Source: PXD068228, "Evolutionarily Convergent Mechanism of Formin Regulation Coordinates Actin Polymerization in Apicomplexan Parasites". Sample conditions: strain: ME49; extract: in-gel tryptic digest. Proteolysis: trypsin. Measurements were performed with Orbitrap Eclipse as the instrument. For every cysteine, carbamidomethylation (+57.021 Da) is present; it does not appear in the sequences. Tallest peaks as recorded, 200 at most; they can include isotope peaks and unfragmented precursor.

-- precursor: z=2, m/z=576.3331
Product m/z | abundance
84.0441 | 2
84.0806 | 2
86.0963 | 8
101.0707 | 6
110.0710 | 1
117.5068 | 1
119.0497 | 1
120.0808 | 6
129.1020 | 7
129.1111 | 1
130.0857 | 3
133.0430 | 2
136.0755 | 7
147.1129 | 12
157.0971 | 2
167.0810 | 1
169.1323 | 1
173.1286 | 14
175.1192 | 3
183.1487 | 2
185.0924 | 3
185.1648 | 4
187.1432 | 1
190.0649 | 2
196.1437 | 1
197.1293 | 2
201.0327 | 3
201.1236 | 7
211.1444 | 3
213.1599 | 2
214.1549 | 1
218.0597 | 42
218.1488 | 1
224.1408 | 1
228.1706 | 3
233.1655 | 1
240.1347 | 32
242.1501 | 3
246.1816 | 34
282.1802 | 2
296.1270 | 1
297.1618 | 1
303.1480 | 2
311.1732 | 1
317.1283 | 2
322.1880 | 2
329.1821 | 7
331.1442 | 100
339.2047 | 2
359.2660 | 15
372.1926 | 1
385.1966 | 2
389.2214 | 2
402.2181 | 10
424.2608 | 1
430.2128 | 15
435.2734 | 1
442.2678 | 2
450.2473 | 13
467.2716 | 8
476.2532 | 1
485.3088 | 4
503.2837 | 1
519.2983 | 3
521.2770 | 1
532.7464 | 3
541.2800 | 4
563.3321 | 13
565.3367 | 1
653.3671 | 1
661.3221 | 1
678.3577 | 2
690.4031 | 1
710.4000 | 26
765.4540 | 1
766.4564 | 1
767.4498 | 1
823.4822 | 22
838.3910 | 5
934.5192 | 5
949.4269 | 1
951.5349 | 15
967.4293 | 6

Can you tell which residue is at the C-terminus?
Arginine (R).

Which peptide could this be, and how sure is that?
{"SLQLFLGAFR": 0.99}

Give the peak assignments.
710.40 (y6), 823.48 (y7), 951.53 (y8), 173.13 (a2), 563.33 (y5), 450.25 (y4), 86.10 (imm. L/I), 329.18 (b3), 201.12 (b2), 101.07 (imm. Q), 120.08 (imm. F), 934.52 (y8-17), 175.12 (y1), 242.15 (internal-LGA), 84.04 (imm. Q-17), 322.19 (y2), 442.27 (b4), 389.22 (internal-QLF), 424.26 (b4-18), 311.17 (b3-18)

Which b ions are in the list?
b2, b3 and b4.

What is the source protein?
Noc2p family protein (TGME49_260320, S8F1C8), residues 279 to 288.